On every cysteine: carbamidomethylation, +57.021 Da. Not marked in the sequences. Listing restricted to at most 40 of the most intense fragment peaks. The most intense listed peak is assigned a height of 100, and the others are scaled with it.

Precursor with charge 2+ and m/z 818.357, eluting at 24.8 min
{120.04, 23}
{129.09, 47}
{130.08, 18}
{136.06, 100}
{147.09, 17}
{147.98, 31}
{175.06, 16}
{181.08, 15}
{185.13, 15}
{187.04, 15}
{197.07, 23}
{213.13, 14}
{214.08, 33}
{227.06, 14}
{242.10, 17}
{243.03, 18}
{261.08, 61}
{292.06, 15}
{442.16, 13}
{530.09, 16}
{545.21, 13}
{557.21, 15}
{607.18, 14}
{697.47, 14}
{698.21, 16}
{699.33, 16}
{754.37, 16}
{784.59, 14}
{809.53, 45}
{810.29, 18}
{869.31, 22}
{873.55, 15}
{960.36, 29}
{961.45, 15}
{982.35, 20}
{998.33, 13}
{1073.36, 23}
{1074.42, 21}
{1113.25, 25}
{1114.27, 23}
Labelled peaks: 147.98: y(1); 261.08: y(2); 607.18: b(5); 754.37: b(6); 869.31: b(7); 998.33: b(8); 1113.25: b(9); 557.21: b(9)²⁺; 243.03: y(2)-H2O; 809.53: p-H2O²⁺; 120.04: immonium F; 136.06: immonium Y
Putative peptide: AEKYDFDEDYVIE
Confidence: 99%
Modified residues: none | Theoretical neutral mass: 1634.6988 Da | Matched intensity: 42% | Bonds covered: 7 of 12 | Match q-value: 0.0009 | Protein match: Guanine nucleotide-binding protein-like 3 homolog (Ns1, Q8MT06) | Location: 569-581 | Organism: Drosophila melanogaster | Neutral mass: 1634.699 Da | Stretches of unproven order: A1-D5, Y10-V11

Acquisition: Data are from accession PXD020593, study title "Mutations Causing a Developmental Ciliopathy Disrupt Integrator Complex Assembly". The study covers Drosophila melanogaster and Homo sapiens. Protease for the digest: trypsin. Spectrometer: Orbitrap Fusion. Fragment tolerance: 0.5 m/z.